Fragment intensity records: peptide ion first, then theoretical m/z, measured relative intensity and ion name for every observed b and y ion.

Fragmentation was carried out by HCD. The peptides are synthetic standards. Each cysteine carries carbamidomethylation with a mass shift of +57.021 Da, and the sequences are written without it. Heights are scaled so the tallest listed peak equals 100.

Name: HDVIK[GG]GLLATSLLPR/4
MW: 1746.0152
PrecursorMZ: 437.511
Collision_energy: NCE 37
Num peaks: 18
136.589 4 y2^2
175.119 50 y1
193.132 4 y3^2
253.093 42 b2
272.172 100 y2
352.162 39 b3
385.256 68 y3
388.224 8 b10^3
417.235 4 b11^3
439.248 5 b7^2
465.246 29 b4
498.340 35 y4
585.372 39 y5
686.420 14 y6
707.383 6 b5
757.457 6 y7
764.405 6 b6
877.489 11 b7

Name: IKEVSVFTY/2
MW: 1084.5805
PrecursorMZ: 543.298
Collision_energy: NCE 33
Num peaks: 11
182.081 100 y1
242.186 8 b2
283.129 66 y2
371.229 8 b3
452.761 2 b8^2
470.297 7 b4
557.329 8 b5
656.398 22 b6
803.466 16 b7
904.514 10 b8
972.504 3 y8

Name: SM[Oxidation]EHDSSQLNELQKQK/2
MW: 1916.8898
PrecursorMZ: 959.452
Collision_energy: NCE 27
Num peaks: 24
235.075 15 b2
275.171 47 y2
403.266 47 y3
501.176 52 b4
531.325 43 y4
616.203 82 b5
644.409 24 y5
703.235 31 b6
773.452 22 y6
777.897 100 y13^2
842.418 45 y14^2
886.399 90 b15^2
887.495 43 y7
915.936 16 y15^2
1000.579 25 y8
1031.410 38 b9
1145.453 18 b10
1215.669 24 y10
1274.495 36 b11
1302.701 87 y11
1387.579 45 b12
1417.728 41 y12
1515.638 27 b13
1643.733 30 b14

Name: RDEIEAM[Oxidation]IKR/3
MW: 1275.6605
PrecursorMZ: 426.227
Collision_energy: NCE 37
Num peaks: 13
175.119 99 y1
272.135 25 b2
282.170 4 y4^2
303.214 27 y2
401.178 100 b3
416.298 28 y3
514.262 50 b4
563.333 4 y4
634.370 8 y5
643.305 49 b5
714.342 15 b6
763.413 2 y6
861.377 3 b7

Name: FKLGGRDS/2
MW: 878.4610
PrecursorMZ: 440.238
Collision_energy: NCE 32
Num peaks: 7
276.171 13 b2
366.704 10 y7^2
389.255 7 b3
434.199 3 y4
491.221 44 y5
604.305 100 y6
732.400 4 y7

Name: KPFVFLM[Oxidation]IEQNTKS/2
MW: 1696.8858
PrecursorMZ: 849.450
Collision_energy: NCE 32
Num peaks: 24
226.155 94 b2
234.145 97 y2
335.193 31 y3
373.223 29 b3
440.243 23 b7^2
449.235 37 y4
472.292 100 b4
577.294 31 y5
619.360 66 b5
706.337 37 y6
732.444 51 b6
785.403 31 y13^2
819.421 34 y7
879.480 46 b7
966.456 20 y8
992.564 54 b8
1079.540 34 y9
1121.606 60 b9
1226.609 69 y10
1249.665 23 b10
1325.677 20 y11
1363.708 29 b11
1464.755 31 b12
1569.798 26 y13